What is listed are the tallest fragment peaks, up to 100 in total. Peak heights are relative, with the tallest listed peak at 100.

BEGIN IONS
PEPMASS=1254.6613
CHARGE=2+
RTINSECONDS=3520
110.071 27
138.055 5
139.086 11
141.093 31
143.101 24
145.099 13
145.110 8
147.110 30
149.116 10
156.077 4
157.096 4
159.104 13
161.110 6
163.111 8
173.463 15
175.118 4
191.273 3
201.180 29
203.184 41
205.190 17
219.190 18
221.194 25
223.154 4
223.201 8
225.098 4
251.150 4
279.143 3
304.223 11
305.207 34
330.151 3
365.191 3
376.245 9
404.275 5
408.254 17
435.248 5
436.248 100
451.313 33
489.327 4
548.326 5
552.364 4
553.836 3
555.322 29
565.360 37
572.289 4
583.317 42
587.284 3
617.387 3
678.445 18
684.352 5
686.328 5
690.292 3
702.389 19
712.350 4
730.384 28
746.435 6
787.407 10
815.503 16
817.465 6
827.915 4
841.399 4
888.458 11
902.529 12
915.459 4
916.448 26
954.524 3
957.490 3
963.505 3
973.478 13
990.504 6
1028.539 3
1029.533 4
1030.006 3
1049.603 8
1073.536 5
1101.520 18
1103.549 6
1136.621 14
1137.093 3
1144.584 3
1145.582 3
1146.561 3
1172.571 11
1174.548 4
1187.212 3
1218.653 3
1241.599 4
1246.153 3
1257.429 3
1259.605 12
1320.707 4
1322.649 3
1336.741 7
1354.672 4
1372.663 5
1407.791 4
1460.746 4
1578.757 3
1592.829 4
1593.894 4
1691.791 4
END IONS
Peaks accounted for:
- y1 +K(itraq8), 451.313
- y2 +N, 565.360
- y3 +L, 678.445
- y4 +H, 815.503
- y5 +S, 902.529
- y6 +F, 1049.603
- y7 +S, 1136.621
- y9 +SL, 1336.741
- y10 +A, 1407.791
- y12 +GQ, 1592.829
- y15^2 +FGE, 963.505
- b1 +(itraq8)-M, 436.248
- b2 +F, 583.317
- b3 +F, 730.384
- b4 +G, 787.407
- b5 +E, 916.448
- b6 +G, 973.478
- b7 +Q, 1101.520
- b8 +A, 1172.571
- b9 +S, 1259.605
- b10 +L, 1372.663
- y2-NH3, 548.326
- y16-NH3^2, 1028.539
- b9-H2O, 1241.599
- b10-H2O, 1354.672
- a1, 408.254
- a2, 555.322
- a3, 702.389
- a5, 888.458
- a7, 1073.536
- precursor-NH3^2, 1246.153
- internal-HL-CO, 223.154
- internal-SH, 225.098
- internal-HL, 251.150
- internal-HLN, 365.191
- immonium H, 110.071
Peptide: (itraq8)-MFFGEGQASLSFSHLNK(itraq8), probability 99%
Modified residues: an iTRAQ 8-plex tag on the N-terminus and an iTRAQ 8-plex tag on K17
Formula: C100[13C]14H174N28[15N]2O31S
Calculated mass: 2507.3092 Da
Explained intensity: 52%
Backbone bonds with an ion: 16 of 16
Observed mass: 2507.308 Da
Order not fixed by the main ion series: none

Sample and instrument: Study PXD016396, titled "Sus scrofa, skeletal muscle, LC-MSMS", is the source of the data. The biological source of the sample is Sus scrofa domesticus. Experimental condition: run type: fraction series; strain: Duroc x Landrace x Large White crossbred; material: longissimus dorsi skeletal muscle; multiplexed diets: control (1.31% lysine), lysine deficiency (0.83% lysine), lysine rescue, pooled reference; fraction: 10. Proteins were proteolysed with trypsin. Mass spectrometer Orbitrap Fusion, fragmentation HCD.